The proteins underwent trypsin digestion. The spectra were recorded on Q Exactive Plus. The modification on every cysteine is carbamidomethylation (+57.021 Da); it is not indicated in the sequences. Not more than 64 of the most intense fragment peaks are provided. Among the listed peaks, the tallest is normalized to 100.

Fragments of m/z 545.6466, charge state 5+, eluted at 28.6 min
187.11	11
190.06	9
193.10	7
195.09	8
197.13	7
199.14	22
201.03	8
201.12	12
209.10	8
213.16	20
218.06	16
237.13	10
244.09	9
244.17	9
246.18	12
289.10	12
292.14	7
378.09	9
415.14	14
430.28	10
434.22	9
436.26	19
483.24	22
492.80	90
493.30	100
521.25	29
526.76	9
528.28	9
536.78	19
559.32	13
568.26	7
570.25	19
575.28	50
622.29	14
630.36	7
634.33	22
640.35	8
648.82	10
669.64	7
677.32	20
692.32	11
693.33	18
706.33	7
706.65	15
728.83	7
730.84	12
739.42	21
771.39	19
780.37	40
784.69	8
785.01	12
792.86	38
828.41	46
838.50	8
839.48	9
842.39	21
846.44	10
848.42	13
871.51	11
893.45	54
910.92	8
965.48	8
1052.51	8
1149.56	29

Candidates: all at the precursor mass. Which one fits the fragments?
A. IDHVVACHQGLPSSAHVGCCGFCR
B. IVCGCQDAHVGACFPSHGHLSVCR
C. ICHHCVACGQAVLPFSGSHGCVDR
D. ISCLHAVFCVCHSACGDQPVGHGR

Answer B: IVCGCQDAHVGACFPSHGHLSVCR. Matching b and y ions: 0 for A, 18 for B, 0 for C and 1 for D.

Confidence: secure
Marked peaks: 213.16: b2, 289.10: internal GAC, 378.09: internal CGC, 434.22: y3, 483.24: y8 2+, 521.25: y4, 526.76: y9 2+, 575.28: y10 2+, 634.33: y5, 648.82: y11 2+, 669.64: y18 3+, 728.83: y12 2+, 771.39: y6, 792.86: y14 2+, 828.41: y7, 842.39: y15 2+, 910.92: y16 2+, 965.48: y8, 1052.51: y9, 1149.56: y10
Likely interfering peptide: VVLSASVCTR (2+), giving 199.14: b2, 622.29: y5, 693.33: y6, 780.37: y7, 893.45: y8